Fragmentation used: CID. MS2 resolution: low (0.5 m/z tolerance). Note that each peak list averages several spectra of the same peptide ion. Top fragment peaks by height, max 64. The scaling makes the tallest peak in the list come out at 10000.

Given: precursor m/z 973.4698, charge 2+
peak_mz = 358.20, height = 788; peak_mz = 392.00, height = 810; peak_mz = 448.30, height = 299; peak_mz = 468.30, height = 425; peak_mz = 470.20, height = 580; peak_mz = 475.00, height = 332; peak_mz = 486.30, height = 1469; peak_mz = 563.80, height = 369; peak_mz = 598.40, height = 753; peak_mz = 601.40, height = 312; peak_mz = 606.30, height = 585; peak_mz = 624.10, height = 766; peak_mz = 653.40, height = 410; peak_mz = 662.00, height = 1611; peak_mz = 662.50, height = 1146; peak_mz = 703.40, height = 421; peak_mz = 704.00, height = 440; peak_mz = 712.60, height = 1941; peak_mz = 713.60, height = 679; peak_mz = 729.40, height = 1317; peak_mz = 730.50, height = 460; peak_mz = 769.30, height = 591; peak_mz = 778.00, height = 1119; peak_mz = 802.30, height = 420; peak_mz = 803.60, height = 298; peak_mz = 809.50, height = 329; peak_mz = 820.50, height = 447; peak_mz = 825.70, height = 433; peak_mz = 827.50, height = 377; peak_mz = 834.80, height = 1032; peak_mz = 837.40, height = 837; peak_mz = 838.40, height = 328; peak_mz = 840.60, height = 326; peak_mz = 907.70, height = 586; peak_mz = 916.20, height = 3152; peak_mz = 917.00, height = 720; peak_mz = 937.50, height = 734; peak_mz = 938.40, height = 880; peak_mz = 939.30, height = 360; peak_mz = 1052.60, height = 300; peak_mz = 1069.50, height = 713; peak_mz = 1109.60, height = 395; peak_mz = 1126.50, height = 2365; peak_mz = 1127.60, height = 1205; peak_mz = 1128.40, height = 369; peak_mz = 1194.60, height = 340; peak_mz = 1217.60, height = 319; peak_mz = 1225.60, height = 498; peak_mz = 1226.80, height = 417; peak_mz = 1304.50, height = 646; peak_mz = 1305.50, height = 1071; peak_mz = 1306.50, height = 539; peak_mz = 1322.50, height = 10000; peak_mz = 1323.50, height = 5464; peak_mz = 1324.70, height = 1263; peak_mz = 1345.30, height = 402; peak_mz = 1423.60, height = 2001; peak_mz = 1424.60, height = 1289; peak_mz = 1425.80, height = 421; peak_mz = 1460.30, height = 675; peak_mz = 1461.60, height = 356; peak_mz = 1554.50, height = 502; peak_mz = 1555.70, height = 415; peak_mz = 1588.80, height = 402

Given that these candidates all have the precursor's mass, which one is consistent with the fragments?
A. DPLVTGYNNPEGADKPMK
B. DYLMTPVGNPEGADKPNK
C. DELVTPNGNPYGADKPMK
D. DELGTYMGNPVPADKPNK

(B)

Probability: 0.99
Annotation: 1322.50 y13; 1323.50 y13 M+1; 916.20 y17 2+; 1126.50 y11; 1423.60 y14; 712.60 y14 2+; 662.00 y13 2+; 486.30 y4; 729.40 y7; 1424.60 y14 M+1; 1127.60 y11 M+1; 778.00 y15 2+; 1305.50 y13-NH3; 938.40 y9-NH3; 392.00 b3; 358.20 y3; 624.10 b5; 937.50 y9-H2O; 1069.50 y10; 1304.50 y13-H2O; 606.30 b5-H2O; 1306.50 y13-NH3 M+1; 1225.60 y12; 730.50 y7 M+1; 820.50 b7; 468.30 y4-H2O; 802.30 b7-H2O; 1588.80 b15; 1109.60 y11-NH3; 563.80 y11 2+; 939.30 y9-NH3 M+1; 1217.60 b11; 601.40 y5; 1052.60 y10-NH3